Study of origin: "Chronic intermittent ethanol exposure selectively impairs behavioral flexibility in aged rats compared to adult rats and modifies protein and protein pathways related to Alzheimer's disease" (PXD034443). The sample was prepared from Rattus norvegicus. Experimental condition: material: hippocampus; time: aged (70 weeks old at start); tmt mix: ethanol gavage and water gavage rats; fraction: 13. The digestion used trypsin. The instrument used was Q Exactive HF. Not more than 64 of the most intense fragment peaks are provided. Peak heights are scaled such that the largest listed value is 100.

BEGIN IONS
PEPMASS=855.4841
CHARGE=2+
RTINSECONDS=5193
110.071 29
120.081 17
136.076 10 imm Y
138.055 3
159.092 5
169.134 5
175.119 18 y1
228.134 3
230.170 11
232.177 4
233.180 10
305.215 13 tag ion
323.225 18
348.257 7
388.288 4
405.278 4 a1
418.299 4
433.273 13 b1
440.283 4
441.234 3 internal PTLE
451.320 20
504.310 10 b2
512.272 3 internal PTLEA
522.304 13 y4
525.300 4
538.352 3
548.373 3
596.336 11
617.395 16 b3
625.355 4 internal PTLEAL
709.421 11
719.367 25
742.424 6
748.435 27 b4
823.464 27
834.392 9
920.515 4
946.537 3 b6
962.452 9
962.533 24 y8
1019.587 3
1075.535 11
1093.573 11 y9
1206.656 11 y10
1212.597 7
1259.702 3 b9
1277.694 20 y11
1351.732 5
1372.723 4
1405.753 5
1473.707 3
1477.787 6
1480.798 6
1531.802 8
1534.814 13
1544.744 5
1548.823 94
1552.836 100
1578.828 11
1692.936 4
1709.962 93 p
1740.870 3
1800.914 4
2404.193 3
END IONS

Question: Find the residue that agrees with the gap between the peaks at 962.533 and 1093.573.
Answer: The step is 131.040; methionine (M) has residue mass 131.040 and matches it.

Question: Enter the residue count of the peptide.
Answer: Residue count: 12.

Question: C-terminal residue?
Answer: Arginine (R)

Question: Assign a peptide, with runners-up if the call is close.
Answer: {"(tmtpro)-QALMPTLEALYR": "99%"}